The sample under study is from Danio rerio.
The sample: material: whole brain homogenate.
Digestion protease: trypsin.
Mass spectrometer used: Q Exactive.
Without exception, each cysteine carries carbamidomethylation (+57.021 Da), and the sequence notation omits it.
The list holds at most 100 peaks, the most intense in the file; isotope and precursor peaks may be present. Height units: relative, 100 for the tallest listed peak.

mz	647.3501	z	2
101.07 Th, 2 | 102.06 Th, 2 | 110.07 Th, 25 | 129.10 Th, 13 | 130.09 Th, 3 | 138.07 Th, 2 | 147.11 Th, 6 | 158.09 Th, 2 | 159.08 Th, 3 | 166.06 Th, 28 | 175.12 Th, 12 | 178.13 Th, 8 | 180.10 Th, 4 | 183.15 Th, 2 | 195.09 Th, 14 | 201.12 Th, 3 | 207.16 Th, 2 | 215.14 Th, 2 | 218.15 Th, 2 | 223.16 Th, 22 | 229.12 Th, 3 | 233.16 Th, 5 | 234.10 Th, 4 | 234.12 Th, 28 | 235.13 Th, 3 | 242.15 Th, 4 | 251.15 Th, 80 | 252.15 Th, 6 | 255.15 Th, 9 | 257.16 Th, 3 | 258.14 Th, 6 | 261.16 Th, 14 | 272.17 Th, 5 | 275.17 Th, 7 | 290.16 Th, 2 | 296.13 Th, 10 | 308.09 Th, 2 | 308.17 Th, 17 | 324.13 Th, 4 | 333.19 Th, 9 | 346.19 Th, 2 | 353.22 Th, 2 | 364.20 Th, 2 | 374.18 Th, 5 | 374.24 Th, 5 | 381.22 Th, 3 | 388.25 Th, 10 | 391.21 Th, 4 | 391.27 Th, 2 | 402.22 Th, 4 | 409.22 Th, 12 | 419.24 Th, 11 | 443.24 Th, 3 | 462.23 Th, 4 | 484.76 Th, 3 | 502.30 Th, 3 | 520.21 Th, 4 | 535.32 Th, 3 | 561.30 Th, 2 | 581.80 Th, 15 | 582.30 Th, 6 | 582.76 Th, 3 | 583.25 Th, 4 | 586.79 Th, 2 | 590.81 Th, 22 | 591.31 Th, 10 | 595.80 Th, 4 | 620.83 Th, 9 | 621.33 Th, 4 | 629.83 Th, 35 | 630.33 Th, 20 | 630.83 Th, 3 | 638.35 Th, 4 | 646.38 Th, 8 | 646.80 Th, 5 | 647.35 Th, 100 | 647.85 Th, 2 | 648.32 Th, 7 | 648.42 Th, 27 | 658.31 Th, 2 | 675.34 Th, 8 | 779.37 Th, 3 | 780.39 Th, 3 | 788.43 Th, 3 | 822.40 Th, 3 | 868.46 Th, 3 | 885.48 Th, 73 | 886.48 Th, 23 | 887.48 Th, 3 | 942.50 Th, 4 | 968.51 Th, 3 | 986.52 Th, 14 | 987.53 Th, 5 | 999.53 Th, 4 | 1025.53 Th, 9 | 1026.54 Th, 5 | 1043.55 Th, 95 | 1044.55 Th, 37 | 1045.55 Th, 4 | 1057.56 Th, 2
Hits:
1. LHGTPINVEASR, 99%
Formula: C55H92N18O18 | Share of listed intensity explained: 64% | Bond coverage: 10 of 11 | Taxon: Danio rerio
Fragment ions:
* 175.12 = y1
* 333.19 = y3
* 462.23 = y4
* 561.30 = y5
* 675.34 = y6
* 788.43 = y7
* 885.48 = y8
* 443.24 = y8^2+
* 986.52 = y9
* 1043.55 = y10
* 590.81 = y11^2+
* 251.15 = b2
* 308.17 = b3
* 409.22 = b4
* 158.09 = y1-NH3
* 658.31 = y6-NH3
* 868.46 = y8-NH3
* 968.51 = y9-H2O
* 484.76 = y9-H2O^2+
* 1025.53 = y10-H2O
* 581.80 = y11-H2O^2+
* 290.16 = b3-H2O
* 391.21 = b4-H2O
* 223.16 = a2
* 381.22 = a4
* 647.35 = p^2+
* 159.08 = GT internal
* 195.09 = HG internal
* 201.12 = VE-CO internal
* 229.12 = VE internal
* 296.13 = HGT internal
* 102.06 = E immonium
* 110.07 = H immonium
* 252.15 = b2 isotope
* 582.30 = y11-H2O^2+ isotope
* 591.31 = y11^2+ isotope
* 647.85 = p^2+ isotope
* 886.48 = y8 isotope
* 887.48 = y8 2nd isotope
* 987.53 = y9 isotope
* 1026.54 = y10-H2O isotope
* 1044.55 = y10 isotope
* 1045.55 = y10 2nd isotope